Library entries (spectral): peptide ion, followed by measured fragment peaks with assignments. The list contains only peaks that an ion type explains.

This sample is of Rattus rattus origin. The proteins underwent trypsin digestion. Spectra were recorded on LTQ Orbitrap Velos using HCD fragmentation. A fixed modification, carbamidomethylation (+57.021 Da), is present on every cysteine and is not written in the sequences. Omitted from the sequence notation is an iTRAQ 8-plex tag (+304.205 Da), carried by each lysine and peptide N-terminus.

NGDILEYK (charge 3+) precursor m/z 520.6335
102.055: 6% "immonium E"
136.076: 29% "immonium Y"
215.135: 4% "internal LE-CO"
243.134: 2% "internal LE"
305.210: 5% "tag ion"
419.253: 10% "b1"
451.314: 22% "y1"
476.273: 6% "b2"
573.288: 1% "b3-H2O"
574.272: 6% "b3-NH3"
591.300: 100% "b3"
614.377: 11% "y2"
676.388: 6% "a4"
704.385: 21% "b4"
725.412: 3% "y3-H2O"
743.418: 4% "y3"
789.474: 1% "a5"
817.466: 4% "b5"
946.512: 4% "b6"
Confidence: 0.99

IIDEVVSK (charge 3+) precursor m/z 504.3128
102.055: 16% "immonium E"
159.112: 5% "internal VS-CO"
187.108: 3% "internal VS"
201.124: 4% "internal ID-CO"
217.082: 3% "internal DE-CO"
229.118: 13% "internal ID"
245.077: 16% "internal DE"
269.676: 2% "y2^2+"
305.209: 23% "tag ion"
358.159: 4% "internal IDE"
390.298: 17% "a1"
418.294: 100% "b1"
451.315: 28% "y1"
520.338: 3% "y2-H2O"
531.377: 28% "b2"
538.347: 62% "y2"
637.415: 17% "y3"
646.405: 89% "b3"
747.453: 19% "a4"
775.447: 71% "b4"
846.523: 4% "a5"
874.516: 13% "b5"
973.584: 2% "b6"
Confidence: 0.99